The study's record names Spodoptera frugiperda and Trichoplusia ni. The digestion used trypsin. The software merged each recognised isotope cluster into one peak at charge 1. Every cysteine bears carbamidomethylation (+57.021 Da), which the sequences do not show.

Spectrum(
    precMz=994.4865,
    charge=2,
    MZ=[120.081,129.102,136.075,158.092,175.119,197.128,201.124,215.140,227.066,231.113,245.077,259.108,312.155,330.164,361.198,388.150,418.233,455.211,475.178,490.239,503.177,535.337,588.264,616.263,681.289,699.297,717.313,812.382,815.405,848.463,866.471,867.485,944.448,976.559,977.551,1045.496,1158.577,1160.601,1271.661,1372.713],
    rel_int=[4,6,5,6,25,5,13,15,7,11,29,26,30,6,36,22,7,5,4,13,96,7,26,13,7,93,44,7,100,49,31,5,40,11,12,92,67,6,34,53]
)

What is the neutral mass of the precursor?
The calculation (m/z − 1.00728) × 2 returns 1986.958 Da.

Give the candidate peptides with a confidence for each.
* [Gln->pyro-Glu]-QFEDITLLTEPVEEWR (near certain)

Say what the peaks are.
815.405  y6
503.177  b4
699.297  b6-H2O
1045.496  y8
1158.577  y9
1372.713  y11
717.313  b6
944.448  y7
361.198  y2
1271.661  y10
312.155  int(DIT-H2O)
245.077  int(ED)
259.108  b2
588.264  a5
175.119  y1
388.150  b3
215.140  int(IT)
490.239  y3
616.263  b5
231.113  a2
812.382  b7-H2O
227.066  int(ED-H2O)
330.164  int(DIT)
158.092  y1-NH3
197.128  int(PV)
455.211  int(EPVE)
120.081  imm(F)

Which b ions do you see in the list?
b2, b3, b4, b5 and b6.